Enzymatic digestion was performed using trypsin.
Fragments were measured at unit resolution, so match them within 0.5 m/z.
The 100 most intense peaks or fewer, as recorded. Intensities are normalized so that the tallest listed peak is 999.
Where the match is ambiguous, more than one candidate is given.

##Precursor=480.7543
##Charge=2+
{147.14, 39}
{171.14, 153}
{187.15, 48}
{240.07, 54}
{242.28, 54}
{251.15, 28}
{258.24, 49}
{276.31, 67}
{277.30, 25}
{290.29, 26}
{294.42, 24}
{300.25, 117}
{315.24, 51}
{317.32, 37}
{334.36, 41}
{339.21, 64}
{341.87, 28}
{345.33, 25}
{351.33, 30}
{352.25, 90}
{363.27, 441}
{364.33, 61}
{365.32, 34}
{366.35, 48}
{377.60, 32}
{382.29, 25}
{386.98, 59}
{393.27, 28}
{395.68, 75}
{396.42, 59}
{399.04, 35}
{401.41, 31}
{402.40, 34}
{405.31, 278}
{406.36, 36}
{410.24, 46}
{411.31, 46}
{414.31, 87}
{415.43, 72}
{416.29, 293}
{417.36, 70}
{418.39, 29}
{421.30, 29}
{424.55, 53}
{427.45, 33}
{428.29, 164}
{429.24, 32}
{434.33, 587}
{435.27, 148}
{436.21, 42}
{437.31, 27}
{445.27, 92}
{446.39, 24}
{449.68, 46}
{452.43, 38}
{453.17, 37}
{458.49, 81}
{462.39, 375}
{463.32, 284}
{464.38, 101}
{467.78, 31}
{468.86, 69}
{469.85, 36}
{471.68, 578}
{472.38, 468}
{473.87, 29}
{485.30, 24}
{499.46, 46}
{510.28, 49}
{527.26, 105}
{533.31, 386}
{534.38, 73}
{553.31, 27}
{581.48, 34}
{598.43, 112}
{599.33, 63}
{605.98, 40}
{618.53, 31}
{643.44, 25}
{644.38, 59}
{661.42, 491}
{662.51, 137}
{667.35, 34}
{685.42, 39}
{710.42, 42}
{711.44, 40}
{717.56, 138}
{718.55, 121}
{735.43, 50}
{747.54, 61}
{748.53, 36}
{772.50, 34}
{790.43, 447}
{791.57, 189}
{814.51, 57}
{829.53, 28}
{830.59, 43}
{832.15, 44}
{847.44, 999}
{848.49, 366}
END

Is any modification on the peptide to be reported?
No, none to report.

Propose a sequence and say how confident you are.
1. IGEQVASEK (very strong)

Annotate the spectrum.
{"147.14": "y1 +K", "276.31": "y2 +E", "363.27": "y3 +S", "434.33": "y4 +A", "533.31": "y5 +V", "661.42": "y6 +Q", "790.43": "y7 +E", "847.44": "y8 +G", "171.14": "b2 +IG", "300.25": "b3 +E", "428.29": "b4 +Q", "527.26": "b5 +V", "598.43": "b6 +A", "685.42": "b7 +S", "814.51": "b8 +E", "416.29": "y4-H2O", "643.44": "y6-H2O", "644.38": "y6-NH3", "410.24": "b4-H2O", "510.28": "b5-NH3", "471.68": "p-H2O^2", "364.33": "y3 isotope", "429.24": "b4 isotope", "435.27": "y4 isotope", "534.38": "y5 isotope", "662.51": "y6 isotope", "791.57": "y7 isotope", "848.49": "y8 isotope"}

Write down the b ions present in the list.
b2, b3, b4, b5, b6, b7 and b8.

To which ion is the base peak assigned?
The ion observed at m/z 847.44 is y8. It represents the last 8 residues (GEQVASEK), charge 1+.

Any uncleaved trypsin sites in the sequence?
No, none.

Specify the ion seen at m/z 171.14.
The peak at m/z 171.14 is assigned to b2, which represents the first 2 residues (IG), charge 1+.